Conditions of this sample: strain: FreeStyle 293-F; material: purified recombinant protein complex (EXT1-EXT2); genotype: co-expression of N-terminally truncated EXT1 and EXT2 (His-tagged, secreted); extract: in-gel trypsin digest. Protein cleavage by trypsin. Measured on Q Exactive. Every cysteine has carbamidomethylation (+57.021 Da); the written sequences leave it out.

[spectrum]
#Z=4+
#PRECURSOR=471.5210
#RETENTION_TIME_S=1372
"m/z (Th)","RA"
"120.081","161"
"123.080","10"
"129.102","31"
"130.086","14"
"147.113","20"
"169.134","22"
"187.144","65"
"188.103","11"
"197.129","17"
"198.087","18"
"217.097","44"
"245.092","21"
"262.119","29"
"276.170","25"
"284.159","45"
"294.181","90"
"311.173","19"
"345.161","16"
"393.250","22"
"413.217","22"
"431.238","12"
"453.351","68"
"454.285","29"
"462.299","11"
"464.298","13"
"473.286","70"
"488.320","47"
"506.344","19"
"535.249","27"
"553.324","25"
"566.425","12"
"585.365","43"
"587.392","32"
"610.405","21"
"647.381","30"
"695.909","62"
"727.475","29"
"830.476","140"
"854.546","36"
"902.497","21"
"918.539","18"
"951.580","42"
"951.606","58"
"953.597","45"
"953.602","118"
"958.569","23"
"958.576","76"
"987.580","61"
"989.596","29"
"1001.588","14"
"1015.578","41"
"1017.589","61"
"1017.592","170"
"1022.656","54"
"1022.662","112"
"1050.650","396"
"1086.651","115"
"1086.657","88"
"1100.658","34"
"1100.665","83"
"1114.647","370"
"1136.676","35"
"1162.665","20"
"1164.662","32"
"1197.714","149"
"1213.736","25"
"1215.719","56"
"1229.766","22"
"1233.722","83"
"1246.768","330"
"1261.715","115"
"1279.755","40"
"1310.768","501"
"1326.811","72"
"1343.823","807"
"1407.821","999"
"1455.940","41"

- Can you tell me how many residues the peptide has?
  Residues: 15.

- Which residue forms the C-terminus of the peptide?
  The residue is lysine (K).

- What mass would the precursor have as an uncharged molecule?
  1882.055 Da = 4 × (m/z − 1.00728).

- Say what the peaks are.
  147.113 -> y1 +K | 294.181 -> y2 +F | 393.250 -> y3 +V | 197.129 -> y3++ | 1310.768 -> y10 | 1407.821 -> y11 +P | 262.119 -> b2 +FN | 129.102 -> y1-H2O | 130.086 -> y1-NH3 | 276.170 -> y2-H2O | 1246.768 -> y10-CH4SO | 1343.823 -> y11-CH4SO | 245.092 -> b2-NH3 | 464.298 -> internal PPLR | 120.081 -> imm. F

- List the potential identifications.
  FNTIPPLRKYM[Oxidation]LVFK (confidence 0.99)